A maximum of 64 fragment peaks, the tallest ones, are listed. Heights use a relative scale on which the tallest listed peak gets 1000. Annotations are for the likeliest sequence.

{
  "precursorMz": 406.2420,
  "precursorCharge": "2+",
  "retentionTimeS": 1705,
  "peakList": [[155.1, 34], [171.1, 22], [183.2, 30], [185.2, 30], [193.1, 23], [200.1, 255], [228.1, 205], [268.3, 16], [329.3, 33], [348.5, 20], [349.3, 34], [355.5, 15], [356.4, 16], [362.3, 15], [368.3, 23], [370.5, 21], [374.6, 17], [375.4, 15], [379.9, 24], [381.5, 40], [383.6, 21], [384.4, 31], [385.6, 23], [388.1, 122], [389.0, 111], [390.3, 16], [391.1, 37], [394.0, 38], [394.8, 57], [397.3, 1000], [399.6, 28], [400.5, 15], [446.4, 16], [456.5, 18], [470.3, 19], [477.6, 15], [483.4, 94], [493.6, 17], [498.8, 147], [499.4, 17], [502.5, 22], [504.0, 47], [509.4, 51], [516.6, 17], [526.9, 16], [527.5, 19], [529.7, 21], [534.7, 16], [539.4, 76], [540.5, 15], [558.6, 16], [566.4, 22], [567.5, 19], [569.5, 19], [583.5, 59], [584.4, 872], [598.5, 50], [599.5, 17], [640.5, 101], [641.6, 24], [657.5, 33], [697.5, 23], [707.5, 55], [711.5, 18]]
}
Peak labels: 155.1 (y1+), 483.4 (y4+), 584.4 (y5+), 697.5 (y6+), 349.3 (y6++), 228.1 (b2+), 329.3 (b3+), 657.5 (b6+), 566.4 (y5-H2O+), 640.5 (b6-NH3+), 200.1 (a2+), 397.3 (parent-H2O++), 641.6 (b6-NH3+ iso1)
ID: NLTSQIK(+8)
Confidence in the match: highly likely, 95%
Precursor mass error: +0.5 ppm | Matched intensity: 63% | From protein: 65 kDa membrane protein (NWMN_1872, A6QIG2) | Position in protein: 300-306 | Organism: Staphylococcus aureus | Measured neutral mass: 810.469 Da | Residues the ladder does not order: S4-I6

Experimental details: The sample was obtained from Staphylococcus aureus subsp. aureus str. Newman. Digested with trypsin. Spectra were acquired by CID fragmentation. Fragment m/z values are accurate only to about 0.5.